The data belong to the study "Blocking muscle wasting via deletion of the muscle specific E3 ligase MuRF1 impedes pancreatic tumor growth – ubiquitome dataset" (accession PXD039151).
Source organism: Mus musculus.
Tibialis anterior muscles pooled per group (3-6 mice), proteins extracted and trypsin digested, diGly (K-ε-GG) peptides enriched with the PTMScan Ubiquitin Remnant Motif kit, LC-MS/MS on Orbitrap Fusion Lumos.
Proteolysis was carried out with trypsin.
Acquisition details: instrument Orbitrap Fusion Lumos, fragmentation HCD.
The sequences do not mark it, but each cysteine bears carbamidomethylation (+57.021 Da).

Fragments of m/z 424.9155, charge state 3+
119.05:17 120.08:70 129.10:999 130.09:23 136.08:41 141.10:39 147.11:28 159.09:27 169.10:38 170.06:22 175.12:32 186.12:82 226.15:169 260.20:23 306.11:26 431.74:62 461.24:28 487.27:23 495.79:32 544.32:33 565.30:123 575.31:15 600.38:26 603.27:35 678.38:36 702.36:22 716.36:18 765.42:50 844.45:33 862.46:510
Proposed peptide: GKPKPSISW(diox)LK 90%
Calculated monoisotopic mass: 1271.7238 Da; Error: +0.7 ppm; Matched intensity: 88%; Cleavages seen: 8 of 10; Neutral mass: 1271.725 Da
What each peak is: y1-H2O 129.10, y1-NH3 130.09, y1 147.11, imm. W 159.09, b2-NH3 169.10, b2 186.12, KP internal 226.15, y2 260.20, SW(diox) internal 306.11, y7²⁺ 431.74, y3-NH3 461.24, y8-NH3²⁺ 487.27, y8²⁺ 495.79, y4 565.30, PSISW(diox) internal 603.27, y5 678.38, PSISW(diox)L internal 716.36, y6 765.42, y7-H2O 844.45, y7 862.46